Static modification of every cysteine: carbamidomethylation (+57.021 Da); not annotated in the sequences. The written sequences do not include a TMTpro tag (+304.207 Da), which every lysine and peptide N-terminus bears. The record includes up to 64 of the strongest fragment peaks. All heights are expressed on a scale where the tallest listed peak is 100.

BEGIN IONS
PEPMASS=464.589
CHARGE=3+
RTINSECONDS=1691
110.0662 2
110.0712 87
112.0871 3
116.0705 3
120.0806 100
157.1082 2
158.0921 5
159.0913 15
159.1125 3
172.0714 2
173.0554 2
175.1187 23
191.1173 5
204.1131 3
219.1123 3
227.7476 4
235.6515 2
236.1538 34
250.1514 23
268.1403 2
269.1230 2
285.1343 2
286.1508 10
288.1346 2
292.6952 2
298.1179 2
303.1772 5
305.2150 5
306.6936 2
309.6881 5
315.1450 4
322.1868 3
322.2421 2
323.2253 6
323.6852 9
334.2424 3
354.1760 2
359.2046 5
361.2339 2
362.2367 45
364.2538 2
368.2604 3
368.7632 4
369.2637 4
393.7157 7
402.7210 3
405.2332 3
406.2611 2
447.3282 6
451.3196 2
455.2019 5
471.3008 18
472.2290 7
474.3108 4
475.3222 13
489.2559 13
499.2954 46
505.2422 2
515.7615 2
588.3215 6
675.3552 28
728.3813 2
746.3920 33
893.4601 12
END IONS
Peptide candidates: {"GHFASVWQR": 0.99}
Formula: C58[13C]7H95N17[15N]2O15; Theoretical neutral mass: 1390.7431 Da; Explained intensity: 79%; Protein: Aspartyl/asparaginyl beta-hydroxylase (ASPH, Q12797); Position in protein: 554-562; Organism: Homo sapiens
What each peak is: 110.0712 imm. H, 112.0871 imm. R-NH3, 120.0806 imm. F, 157.1082 y1-H2O, 158.0921 y1-NH3, 159.0913 imm. W, 175.1187 y1, 191.1173 int. FA-CO, 219.1123 int. FA, 250.1514 b2++, 285.1343 int. HF, 286.1508 y2-NH3, 303.1772 y2, 305.2150 cleaved tag, 315.1450 int. WQ, 323.6852 b3++, 334.2424 a1, 359.2046 b4++, 362.2367 b1, 393.7157 b5-H2O++, 402.7210 b5++, 471.3008 a2, 472.2290 y3-NH3, 489.2559 y3, 499.2954 b2, 515.7615 y8++, 588.3215 y4, 675.3552 y5, 728.3813 y6-H2O, 746.3920 y6, 893.4601 y7

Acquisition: The biological source of the sample is Homo sapiens. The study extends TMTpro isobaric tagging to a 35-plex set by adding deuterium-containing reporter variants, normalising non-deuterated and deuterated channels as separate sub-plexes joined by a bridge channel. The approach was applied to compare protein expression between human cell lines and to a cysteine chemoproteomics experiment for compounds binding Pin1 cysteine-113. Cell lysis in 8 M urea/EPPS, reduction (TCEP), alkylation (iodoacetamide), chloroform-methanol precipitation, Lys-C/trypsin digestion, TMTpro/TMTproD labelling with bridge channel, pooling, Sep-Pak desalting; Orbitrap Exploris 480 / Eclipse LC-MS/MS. Experimental condition: material: cells. Cleaved with trypsin. The experiment used HCD for fragmentation.